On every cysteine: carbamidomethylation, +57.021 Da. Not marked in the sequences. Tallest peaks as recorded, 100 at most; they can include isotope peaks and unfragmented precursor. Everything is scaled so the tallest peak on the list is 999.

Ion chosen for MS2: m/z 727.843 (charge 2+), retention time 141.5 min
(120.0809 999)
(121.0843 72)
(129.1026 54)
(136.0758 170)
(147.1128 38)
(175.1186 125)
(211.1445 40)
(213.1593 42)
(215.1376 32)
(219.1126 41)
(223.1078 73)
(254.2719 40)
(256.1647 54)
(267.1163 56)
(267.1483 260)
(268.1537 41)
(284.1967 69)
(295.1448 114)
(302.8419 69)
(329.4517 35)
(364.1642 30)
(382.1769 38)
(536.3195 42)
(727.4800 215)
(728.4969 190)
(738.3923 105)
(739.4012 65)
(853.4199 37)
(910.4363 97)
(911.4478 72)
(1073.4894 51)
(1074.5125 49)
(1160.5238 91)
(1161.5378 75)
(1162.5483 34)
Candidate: FFSYGDAMFITR
Posterior probability: 99%
Chemical formula: C69H95N15O18S | Calculated mass: 1453.6700 Da | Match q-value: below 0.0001 | Taxon: Proteus mirabilis | Neutral mass: 1453.671 Da | Residues whose order the peaks leave open: A7-M8, F9-T11
Explained peaks:
y1 +R 175.1186
y4 +FIT 536.3195
y6 +AM 738.3923
y7 +D 853.4199
y8 +G 910.4363
y9 +Y 1073.4894
y10 +S 1160.5238
b2 +FF 295.1448
b3 +S 382.1769
b3-H2O 364.1642
a2 267.1483
IT internal 215.1376
imm(F) 120.0809
imm(Y) 136.0758
imm(F) M+1 121.0843
a2 M+1 268.1537
y6 M+1 739.4012
y8 M+1 911.4478

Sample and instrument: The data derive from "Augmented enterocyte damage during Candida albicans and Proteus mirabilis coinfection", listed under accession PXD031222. The study's record names Candida albicans and Proteus mirabilis HI4320. Sample details: strain: HI4320; medium: KBM cell culture medium; treatment: none (unconditioned medium); time: 5 h. Peptides were generated by digestion with trypsin. Spectrometer: Q Exactive HF.